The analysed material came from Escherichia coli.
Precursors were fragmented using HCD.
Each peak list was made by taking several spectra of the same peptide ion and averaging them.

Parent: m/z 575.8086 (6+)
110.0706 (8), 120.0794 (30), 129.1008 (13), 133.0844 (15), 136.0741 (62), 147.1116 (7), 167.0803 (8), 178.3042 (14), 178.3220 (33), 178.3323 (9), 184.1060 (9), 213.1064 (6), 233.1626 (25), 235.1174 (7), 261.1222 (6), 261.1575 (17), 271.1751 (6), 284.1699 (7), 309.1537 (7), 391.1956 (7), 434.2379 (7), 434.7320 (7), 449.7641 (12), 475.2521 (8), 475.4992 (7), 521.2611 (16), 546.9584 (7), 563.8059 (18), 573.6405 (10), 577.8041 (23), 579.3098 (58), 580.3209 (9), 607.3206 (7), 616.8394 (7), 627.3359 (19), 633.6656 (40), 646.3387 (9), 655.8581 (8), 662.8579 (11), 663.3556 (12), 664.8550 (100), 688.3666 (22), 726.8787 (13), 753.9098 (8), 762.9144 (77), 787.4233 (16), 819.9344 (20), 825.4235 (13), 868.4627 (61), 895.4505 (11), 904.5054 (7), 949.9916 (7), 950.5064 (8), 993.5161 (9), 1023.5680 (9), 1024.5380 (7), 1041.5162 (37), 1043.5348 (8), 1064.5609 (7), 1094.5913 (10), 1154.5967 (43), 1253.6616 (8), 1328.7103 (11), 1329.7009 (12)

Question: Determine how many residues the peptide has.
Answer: It contains 33 residues.

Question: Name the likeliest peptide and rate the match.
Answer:
1. LFVDMAHVAGLVAAGVYPNPVPHAHVVTTTTHK | secure, 99%

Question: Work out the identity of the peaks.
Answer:
- 110.0706: immonium H
- 120.0794: immonium F
- 129.1008: y1-H2O
- 136.0741: immonium Y
- 147.1116: y1
- 184.1060: y3-H2O(2+)
- 233.1626: a2
- 235.1174: internal PH
- 261.1222: internal YP
- 261.1575: b2
- 284.1699: y2
- 309.1537: internal PNP
- 391.1956: internal AGVY
- 475.2521: b4
- 521.2611: b10(2+)
- 546.9584: y15(3+)
- 577.8041: b11(2+)
- 579.3098: y16(3+)
- 607.3206: y11-H2O(2+)
- 627.3359: b12(2+)
- 633.6656: y17(3+)
- 662.8579: b13(2+)
- 663.3556: b13(2+)+i
- 664.8550: y12(2+)
- 688.3666: y6
- 726.8787: b15(2+)
- 753.9098: y14-H2O(2+)
- 762.9144: y14(2+)
- 787.4233: y7
- 819.9344: y15(2+)
- 868.4627: y16(2+)
- 895.4505: b8-H2O
- 949.9916: y17(2+)
- 950.5064: y17(2+)+i
- 1041.5162: b10
- 1094.5913: y10
- 1154.5967: b11
- 1253.6616: b12
- 1328.7103: y12
- 1329.7009: y12+i

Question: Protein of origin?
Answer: Serine hydroxymethyltransferase (glyA, P0A825), residues 197 to 229.

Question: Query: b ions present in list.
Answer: b2, b4, b10, b11, b12, b13 and b15.